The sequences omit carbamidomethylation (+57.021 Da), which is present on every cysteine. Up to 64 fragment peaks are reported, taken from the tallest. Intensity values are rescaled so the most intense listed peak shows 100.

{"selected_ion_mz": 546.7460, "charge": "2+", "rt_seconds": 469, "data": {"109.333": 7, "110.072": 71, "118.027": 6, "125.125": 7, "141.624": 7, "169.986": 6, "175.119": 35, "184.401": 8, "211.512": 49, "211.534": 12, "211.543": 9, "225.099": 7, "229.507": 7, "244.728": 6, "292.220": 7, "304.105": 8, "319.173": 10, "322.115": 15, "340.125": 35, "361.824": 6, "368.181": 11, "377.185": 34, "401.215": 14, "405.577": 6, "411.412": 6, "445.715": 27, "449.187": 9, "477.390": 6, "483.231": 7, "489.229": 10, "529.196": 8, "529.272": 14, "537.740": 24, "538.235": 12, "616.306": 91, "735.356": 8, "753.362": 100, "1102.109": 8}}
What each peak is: y1 +R at 175.119, y3 +PE at 401.215, y4 +Q at 529.272, y5 +S at 616.306, y6 +H at 753.362, y6^2 at 377.185, y7^2 +H at 445.715, y8^2 +S at 489.229, b3 +DSH at 340.125, y6-H2O at 735.356, y6-H2O^2 at 368.181, b3-H2O at 322.115, prec-H2O^2 at 537.740, prec-NH3^2 at 538.235, internal SH at 225.099, internal SHHS at 449.187, H immonium at 110.072
Peptide: DSHHSQPER
Est. probability: 99%
Modified residues: none
Molecular formula: C43H65N17O17
Calculated mass: 1091.4744 Da
Cleavages seen: 7 of 8
Protein match: Repetin (RPTN, Q6XPR3)
Residues: 167-175
Residues the ladder does not order: P7-E8

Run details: Taxon: Homo sapiens. Experimental condition: material: stimulated saliva; extract: LysC and trypsin digest; method: nano-LC C18 reversed phase, Q Exactive HF, top12 DDA HCD. The protease here was trypsin. Tandem mass spectra were obtained by HCD.